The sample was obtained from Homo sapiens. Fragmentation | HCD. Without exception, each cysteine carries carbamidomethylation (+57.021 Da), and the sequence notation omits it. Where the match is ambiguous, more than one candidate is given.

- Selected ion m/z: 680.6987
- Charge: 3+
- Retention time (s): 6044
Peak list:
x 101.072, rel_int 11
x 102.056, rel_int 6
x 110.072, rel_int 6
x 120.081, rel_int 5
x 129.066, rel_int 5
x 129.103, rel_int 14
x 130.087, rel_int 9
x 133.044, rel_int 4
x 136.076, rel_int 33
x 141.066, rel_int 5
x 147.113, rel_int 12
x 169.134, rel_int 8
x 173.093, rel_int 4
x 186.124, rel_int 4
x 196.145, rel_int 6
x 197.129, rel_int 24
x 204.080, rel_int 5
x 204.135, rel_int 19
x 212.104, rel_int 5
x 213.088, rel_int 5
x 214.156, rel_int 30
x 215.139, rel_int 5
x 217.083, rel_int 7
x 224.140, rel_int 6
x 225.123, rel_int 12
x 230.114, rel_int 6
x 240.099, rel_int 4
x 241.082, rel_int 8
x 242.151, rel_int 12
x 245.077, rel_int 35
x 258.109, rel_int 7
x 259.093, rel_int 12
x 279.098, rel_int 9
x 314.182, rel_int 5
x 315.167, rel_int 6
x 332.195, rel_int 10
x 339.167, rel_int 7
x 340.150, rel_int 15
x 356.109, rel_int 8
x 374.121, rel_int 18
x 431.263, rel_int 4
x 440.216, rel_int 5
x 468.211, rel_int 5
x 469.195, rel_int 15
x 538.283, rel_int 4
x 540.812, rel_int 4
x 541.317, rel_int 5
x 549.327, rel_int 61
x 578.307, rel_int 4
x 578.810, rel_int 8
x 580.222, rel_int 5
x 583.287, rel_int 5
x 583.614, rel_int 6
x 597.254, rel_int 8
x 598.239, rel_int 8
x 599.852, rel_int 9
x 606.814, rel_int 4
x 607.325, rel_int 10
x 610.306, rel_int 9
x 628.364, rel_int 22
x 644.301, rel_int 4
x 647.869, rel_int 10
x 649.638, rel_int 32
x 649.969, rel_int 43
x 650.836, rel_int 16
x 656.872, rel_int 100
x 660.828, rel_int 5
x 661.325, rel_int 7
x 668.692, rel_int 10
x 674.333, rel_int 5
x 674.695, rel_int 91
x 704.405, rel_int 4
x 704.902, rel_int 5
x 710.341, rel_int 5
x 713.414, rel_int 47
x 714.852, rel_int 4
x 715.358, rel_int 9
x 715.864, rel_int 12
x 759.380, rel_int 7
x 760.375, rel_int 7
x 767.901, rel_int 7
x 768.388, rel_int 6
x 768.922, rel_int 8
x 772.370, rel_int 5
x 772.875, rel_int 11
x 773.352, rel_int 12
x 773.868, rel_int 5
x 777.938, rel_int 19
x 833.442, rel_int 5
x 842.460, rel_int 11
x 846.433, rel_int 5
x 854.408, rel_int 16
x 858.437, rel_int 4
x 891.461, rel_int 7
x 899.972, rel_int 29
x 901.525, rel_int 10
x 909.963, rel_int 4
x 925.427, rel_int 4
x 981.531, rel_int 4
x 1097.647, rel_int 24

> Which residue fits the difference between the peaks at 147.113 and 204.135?
Gap: 57.022 | Match: glycine (G) | Residue mass: 57.021

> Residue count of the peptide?
Peptide length = 19 residues.

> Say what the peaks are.
y1 +K = 147.113; y2 +G = 204.135; y3 +Q = 332.195; y4 +V = 431.263; y8 = 901.525; y10 +PV = 1097.647; y10++ = 549.327; y11++ +T = 599.852; y12++ +G = 628.364; y13++ +G = 656.872; y14++ +L = 713.414; y15++ +E = 777.938; y16++ +E = 842.460; y17++ +D = 899.972; b2 +QL = 242.151; y1-H2O = 129.103; y1-NH3 = 130.087; y2-H2O = 186.124; y3-H2O = 314.182; y3-NH3 = 315.167; y10-NH3++ = 540.812; y13-H2O++ = 647.869; y14-H2O++ = 704.405; y14-NH3++ = 704.902; y17-NH3++ = 891.461; b2-H2O = 224.140; b2-NH3 = 225.123; b3-H2O = 339.167; b3-NH3 = 340.150; b4-H2O = 468.211; b4-NH3 = 469.195; b5-H2O = 597.254; b5-NH3 = 598.239; b6-H2O = 710.341; b9-H2O = 925.427; b16-NH3++ = 846.433; a1 = 101.072; a2 = 214.156; p-H2O+++ = 674.695; internal-PV-CO = 169.134; internal-PV = 197.129; internal-DE-CO = 217.083; internal-EE-H2O = 241.082; internal-DE = 245.077; internal-EE = 259.093; internal-DEE-H2O = 356.109; internal-DEE = 374.121; imm. E = 102.056; y10-NH3++ M+1 = 541.317

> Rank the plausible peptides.
QLDEELGGTPVQSRVVQGK
Match probability: 99%

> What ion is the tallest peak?
m/z 656.872 is y13++: the last 13 residues (GGTPVQSRVVQGK), charge 2+.

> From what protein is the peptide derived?
Gelsolin (GSN, P06396), residues 512 to 530.

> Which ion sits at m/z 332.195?
m/z 332.195: y3, the last 3 residues (QGK), charge 1+.